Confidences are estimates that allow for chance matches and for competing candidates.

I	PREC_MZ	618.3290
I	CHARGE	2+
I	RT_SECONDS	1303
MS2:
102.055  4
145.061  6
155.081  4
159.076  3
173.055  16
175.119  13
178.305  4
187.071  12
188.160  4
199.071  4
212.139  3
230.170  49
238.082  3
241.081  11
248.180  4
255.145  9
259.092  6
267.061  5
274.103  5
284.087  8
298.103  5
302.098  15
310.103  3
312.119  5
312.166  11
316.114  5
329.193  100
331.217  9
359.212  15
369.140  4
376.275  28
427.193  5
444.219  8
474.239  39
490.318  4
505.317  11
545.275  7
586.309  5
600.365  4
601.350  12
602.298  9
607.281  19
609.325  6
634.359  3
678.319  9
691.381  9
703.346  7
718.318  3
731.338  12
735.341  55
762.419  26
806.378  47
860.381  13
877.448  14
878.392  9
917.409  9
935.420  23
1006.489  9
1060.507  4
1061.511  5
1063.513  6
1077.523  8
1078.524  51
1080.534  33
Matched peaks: y1 376.28 | y2 505.32 | y3 634.36 | y4 691.38 | y5 762.42 | y6 877.45 | b1 359.21 | b2 474.24 | b3 545.28 | b4 602.30 | b5 731.34 | b6 860.38 | a1 331.22 | a5 703.35 | precursor-H2O 2+ 609.33 | internal GEE-H2O 298.10 | internal GEE 316.11 | imm(E) 102.06 | cleaved tag 230.17
Candidate: [TMT6plex]-EDAGEEK[TMT6plex]
Probability: 0.99
Formula: C46[13C]8H88N10[15N]2O20
Precursor error: -1.0 ppm
Share of listed intensity explained: 32%
Backbone bonds with an ion: 6 of 6
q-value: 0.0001
Protein's organism: Mus musculus
Neutral mass: 1234.643 Da
Order taken from the database: none

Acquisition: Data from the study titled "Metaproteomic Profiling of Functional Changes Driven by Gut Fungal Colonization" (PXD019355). Origin (species): Mus musculus. The sample: material: jejunal tissue. Proteolysis was carried out with trypsin. Instrument: Orbitrap Fusion Lumos (fragmentation by HCD).